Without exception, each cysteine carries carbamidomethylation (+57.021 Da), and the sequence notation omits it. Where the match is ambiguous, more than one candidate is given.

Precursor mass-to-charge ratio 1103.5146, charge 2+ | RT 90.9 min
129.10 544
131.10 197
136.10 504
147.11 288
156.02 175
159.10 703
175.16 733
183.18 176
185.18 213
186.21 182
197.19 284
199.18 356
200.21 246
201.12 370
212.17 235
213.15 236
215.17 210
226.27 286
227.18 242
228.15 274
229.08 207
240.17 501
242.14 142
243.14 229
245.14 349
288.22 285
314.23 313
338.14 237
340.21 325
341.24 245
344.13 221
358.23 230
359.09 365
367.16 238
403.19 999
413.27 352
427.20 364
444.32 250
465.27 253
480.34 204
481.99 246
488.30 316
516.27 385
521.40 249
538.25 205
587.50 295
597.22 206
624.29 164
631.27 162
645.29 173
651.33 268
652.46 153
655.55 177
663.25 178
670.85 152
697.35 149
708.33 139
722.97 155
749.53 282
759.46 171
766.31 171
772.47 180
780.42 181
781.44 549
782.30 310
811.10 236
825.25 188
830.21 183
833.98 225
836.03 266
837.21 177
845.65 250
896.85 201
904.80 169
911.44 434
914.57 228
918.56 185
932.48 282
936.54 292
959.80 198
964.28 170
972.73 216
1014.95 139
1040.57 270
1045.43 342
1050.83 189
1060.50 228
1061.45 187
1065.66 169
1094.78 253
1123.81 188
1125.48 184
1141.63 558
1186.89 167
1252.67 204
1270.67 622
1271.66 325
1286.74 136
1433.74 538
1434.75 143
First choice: SAEDLEKYETEMELSLYR, 0.99
Precursor mass error: -0.0 ppm
Matched intensity: 36%
Bonds covered: 15 of 17
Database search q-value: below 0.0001
Measured neutral mass: 2205.015 Da
Residues the ladder does not order: S1-A2, S15-L16
Peak assignments: {"403.19": "b4", "175.16": "y1", "159.10": "b2", "1270.67": "y10", "1141.63": "y9", "781.44": "y12++", "1433.74": "y11", "136.10": "Imm-Y", "911.44": "y7", "516.27": "b5", "1271.66": "y10 13C", "488.30": "a5", "936.54": "b8", "288.22": "b3", "1040.57": "y8", "651.33": "y5", "1094.78": "precursor-H2O++", "338.14": "y2", "538.25": "y4", "1252.67": "y10-H2O", "131.10": "a2", "918.56": "b8-H2O", "780.42": "y6", "645.29": "b6", "1065.66": "b9", "1434.75": "y11 13C"}

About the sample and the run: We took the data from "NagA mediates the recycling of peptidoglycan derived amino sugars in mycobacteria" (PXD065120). Derived from Mycolicibacterium smegmatis. Sample details: material: whole cells; medium: Middlebrook 7H9; time: mid-exponential phase (OD600 0.8); genotype: wild type. The digestion used trypsin. Mass spectrometer used: Orbitrap Fusion. Fragment tolerance: 0.5 m/z.